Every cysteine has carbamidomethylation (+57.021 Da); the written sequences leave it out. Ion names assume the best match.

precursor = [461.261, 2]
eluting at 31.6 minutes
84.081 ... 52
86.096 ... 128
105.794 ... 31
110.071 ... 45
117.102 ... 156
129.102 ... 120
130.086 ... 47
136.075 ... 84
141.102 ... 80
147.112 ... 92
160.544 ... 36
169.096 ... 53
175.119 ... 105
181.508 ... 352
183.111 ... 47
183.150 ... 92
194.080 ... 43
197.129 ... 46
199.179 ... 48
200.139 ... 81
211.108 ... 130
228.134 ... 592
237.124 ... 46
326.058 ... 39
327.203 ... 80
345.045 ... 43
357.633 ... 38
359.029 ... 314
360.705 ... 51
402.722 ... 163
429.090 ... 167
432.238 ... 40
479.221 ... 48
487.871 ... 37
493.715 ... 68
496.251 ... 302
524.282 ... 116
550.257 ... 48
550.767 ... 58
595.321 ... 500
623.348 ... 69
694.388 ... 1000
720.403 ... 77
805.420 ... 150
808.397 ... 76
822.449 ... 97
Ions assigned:
m/z 694.388: y6
m/z 228.134: b2
m/z 595.321: y5
m/z 496.251: y4
m/z 402.722: y7-H2O^2
m/z 805.420: y7-NH3
m/z 211.108: b2-NH3
m/z 175.119: y1
m/z 822.449: y7
m/z 136.075: imm. Y
m/z 200.139: a2
m/z 327.203: b3
m/z 479.221: y4-NH3
Ranking:
1. VQVVGTYR [0.99]
Modified residues: none
Monoisotopic mass: 920.5080 Da
Share of listed intensity explained: 55%
Cleavages seen: 5 of 7
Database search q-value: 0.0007
Protein match: DNA replication licensing factor MCM3 (MCM3, P25205)
Position in protein: 235-242
Taxon: Homo sapiens
Measured neutral mass: 920.507 Da
Order not shown by the fragments: G5-Y7

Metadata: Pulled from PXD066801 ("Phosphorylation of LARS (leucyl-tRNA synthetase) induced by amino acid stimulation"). Organism of origin: Homo sapiens. Conditions of this sample: strain: HEK293T; material: cells; genotype: overexpression of FLAG-tagged LARS; extract: anti-FLAG affinity purification, in-gel digest of LARS band. The digesting enzyme was trypsin. Acquisition was done on Orbitrap Eclipse.